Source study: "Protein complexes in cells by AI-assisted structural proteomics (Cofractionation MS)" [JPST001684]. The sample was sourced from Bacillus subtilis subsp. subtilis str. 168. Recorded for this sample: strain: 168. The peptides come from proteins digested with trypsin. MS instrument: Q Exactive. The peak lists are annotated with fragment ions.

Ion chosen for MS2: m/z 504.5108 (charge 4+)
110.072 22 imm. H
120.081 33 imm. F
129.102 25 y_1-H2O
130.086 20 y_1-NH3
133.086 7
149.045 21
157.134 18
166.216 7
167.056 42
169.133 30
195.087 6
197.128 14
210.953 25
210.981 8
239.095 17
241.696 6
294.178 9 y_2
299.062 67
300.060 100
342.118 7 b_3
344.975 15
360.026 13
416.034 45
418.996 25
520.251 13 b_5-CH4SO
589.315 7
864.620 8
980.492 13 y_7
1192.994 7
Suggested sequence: M(+15.99)GHIELAAPVSHIWYFK
Reliability: 60%
Also possible: none
Neutral mass: 2014.014 Da